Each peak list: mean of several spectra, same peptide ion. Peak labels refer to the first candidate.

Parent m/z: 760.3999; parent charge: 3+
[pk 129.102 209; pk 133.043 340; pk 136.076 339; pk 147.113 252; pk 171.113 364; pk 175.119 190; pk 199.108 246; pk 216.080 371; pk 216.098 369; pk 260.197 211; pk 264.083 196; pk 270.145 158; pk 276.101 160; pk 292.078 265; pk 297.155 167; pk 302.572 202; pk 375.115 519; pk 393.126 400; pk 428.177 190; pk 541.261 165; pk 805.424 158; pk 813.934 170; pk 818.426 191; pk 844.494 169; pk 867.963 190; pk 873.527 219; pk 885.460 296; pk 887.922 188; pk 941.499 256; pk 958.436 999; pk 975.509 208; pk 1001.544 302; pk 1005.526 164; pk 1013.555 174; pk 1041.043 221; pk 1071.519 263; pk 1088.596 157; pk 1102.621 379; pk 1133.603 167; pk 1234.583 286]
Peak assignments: y1-H2O at 129.102, imm(C(cam)) at 133.043, imm(Y) at 136.076, y1 at 147.113, a2 at 171.113, b2 at 199.108, y2 at 260.197, b3 at 270.145, internal-PAQ at 297.155, y15^2 at 818.426, y7 at 844.494, y16^2 at 867.963, y17^2 at 941.499, y18^2 at 1005.526, y19^2 at 1041.043
Rank 1: TPAQFVGYRGDTAAPTC[Carbamidomethyl]ILLK (0.90)
Mods: carbamidomethylation on C17
Monoisotopic mass: 2278.1780 Da
Share of listed intensity explained: 33%
Residues whose order the peaks leave open: T1-P2, G7-A14, P15-L19

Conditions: This one is from Escherichia coli. Precursors were fragmented using HCD.